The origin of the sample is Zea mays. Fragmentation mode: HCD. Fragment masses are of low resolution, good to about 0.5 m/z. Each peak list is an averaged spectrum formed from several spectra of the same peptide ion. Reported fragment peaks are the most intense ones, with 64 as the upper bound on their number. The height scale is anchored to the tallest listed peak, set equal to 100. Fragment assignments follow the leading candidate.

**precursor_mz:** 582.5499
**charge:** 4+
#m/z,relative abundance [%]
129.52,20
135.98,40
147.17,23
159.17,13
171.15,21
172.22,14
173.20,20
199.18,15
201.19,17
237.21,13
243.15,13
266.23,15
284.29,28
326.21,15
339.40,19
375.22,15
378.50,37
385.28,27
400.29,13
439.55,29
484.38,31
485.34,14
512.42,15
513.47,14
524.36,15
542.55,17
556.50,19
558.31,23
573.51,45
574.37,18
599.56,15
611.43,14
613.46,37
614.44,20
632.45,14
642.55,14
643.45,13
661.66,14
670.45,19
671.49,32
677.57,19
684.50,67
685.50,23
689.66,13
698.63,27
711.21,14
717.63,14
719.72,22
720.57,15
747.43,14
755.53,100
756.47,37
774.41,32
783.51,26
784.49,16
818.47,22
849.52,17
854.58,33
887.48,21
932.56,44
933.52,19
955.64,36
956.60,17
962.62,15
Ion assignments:
mz,ion
755.53,y7
684.50,y6
932.56,b8
135.98,immonium Y
613.46,y5
378.50,y7++
756.47,y7 M+1
955.64,y9
854.58,y8
671.49,b6
484.38,y4
284.29,y2
385.28,y3
698.63,y14++
558.31,b5
685.50,y6 M+1
147.17,y1
818.47,b7
614.44,y5 M+1
933.52,b8 M+1
956.60,y9 M+1
542.55,y11++
266.23,y2-H2O
599.56,y12++
642.55,b12-H2O++
485.34,y4 M+1
159.17,b2
Ranked matches:
  ASYVHLFNPTNGATVAAEVTHK 99%
Chemical formula: C104H159N29O32
Theoretical neutral mass: 2326.1706 Da
Intensity explained: 55%
Bonds covered: 16 of 21
Stretches of unproven order: A1-S2, Y3-H5, P9-T10, G12-A13